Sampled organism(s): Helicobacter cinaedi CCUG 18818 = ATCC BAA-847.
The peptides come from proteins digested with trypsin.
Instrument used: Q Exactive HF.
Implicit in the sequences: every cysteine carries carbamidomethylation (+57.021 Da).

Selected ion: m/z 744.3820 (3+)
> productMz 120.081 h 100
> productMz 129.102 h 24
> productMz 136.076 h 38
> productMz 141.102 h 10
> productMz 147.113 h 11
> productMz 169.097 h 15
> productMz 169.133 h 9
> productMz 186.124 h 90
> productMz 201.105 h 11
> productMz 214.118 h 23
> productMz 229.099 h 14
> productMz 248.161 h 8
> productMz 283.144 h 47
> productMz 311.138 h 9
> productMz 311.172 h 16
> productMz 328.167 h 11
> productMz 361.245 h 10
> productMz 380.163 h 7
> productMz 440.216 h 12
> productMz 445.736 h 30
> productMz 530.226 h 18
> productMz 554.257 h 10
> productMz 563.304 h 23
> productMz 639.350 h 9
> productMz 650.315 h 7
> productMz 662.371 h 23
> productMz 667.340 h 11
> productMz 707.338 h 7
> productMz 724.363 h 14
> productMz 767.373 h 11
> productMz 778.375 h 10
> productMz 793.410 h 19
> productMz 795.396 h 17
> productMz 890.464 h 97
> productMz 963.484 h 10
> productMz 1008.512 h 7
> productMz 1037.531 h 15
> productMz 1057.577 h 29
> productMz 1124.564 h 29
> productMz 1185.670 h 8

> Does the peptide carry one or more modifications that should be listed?
The answer is no.

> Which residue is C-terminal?
It is lysine (K).

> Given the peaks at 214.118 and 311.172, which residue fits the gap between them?
The step is 97.054; proline (P) has residue mass 97.053 and matches it.

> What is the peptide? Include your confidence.
NVPVNEGGIGAVSFPMVSDLTK, 99%

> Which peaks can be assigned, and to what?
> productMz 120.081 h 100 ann immonium F
> productMz 129.102 h 24 ann y_1-H2O
> productMz 136.076 h 38 ann none
> productMz 141.102 h 10 ann none
> productMz 147.113 h 11 ann y_1
> productMz 169.097 h 15 ann none
> productMz 169.133 h 9 ann none
> productMz 186.124 h 90 ann a_2
> productMz 201.105 h 11 ann PM-CO internal
> productMz 214.118 h 23 ann b_2
> productMz 229.099 h 14 ann PM internal
> productMz 248.161 h 8 ann y_2
> productMz 283.144 h 47 ann none
> productMz 311.138 h 9 ann none
> productMz 311.172 h 16 ann b_3
> productMz 328.167 h 11 ann PMV internal
> productMz 361.245 h 10 ann y_3
> productMz 380.163 h 7 ann none
> productMz 440.216 h 12 ann PVNE internal
> productMz 445.736 h 30 ann y_8²⁺
> productMz 530.226 h 18 ann PMVSD internal
> productMz 554.257 h 10 ann PVNEGG internal
> productMz 563.304 h 23 ann y_5
> productMz 639.350 h 9 ann none
> productMz 650.315 h 7 ann none
> productMz 662.371 h 23 ann y_6
> productMz 667.340 h 11 ann y_13-H2O²⁺
> productMz 707.338 h 7 ann none
> productMz 724.363 h 14 ann none
> productMz 767.373 h 11 ann b_8
> productMz 778.375 h 10 ann none
> productMz 793.410 h 19 ann y_7
> productMz 795.396 h 17 ann none
> productMz 890.464 h 97 ann y_8
> productMz 963.484 h 10 ann none
> productMz 1008.512 h 7 ann b_11
> productMz 1037.531 h 15 ann y_9
> productMz 1057.577 h 29 ann none
> productMz 1124.564 h 29 ann y_10
> productMz 1185.670 h 8 ann none